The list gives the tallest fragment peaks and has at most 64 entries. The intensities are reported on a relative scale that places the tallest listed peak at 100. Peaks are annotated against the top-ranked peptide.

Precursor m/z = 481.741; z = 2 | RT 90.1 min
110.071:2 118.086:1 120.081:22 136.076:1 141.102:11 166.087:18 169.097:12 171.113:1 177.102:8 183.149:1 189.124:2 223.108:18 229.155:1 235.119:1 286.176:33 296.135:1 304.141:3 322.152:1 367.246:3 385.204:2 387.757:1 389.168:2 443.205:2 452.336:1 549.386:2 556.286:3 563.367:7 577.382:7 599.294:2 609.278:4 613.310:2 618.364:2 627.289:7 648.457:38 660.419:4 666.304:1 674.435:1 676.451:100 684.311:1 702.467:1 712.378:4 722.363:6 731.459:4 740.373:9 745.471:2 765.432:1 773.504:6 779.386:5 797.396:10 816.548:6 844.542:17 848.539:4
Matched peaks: {"y1+ +F": 166.087, "y2+ +G": 223.108, "b3+ +SPH": 322.152, "b6+ +GTF": 627.289, "b7+ +L": 740.373, "b8+ +G": 797.396, "b3-H2O+": 304.141, "b6-H2O+": 609.278, "b7-H2O+": 722.363, "b8-H2O+": 779.386, "a6+": 599.294, "a7+": 712.378, "internal HGT": 296.135, "internal HGTF": 443.205, "imm H": 110.071, "imm F": 120.081}
Ranked matches:
1. SPHGTFLGF | 0.99
Modified residues: none; Chemical formula: C46H63N11O12; Theoretical neutral mass: 961.4658 Da; Explained intensity: 28%; Precursor neutral mass: 961.467 Da
Further peaks fit a co-eluting peptide: LPRLPVPAV [z=2] - y1+ 118.086, y2+ 189.124, y3+ 286.176, b3+ 367.246, b5+ 577.382, b6+ 676.451, b7+ 773.504, b8+ 844.542, y8+ 848.539

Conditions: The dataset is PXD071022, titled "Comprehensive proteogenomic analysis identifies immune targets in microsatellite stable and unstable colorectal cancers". The material is from Homo sapiens. The sample: material: primary tumor tissue (colon); clinical group: colorectal adenocarcinoma; extract: HLA class I peptides (W6/32 immunoprecipitation). The workflow contained no protease digestion step. For these measurements the instrument was Orbitrap Ascend.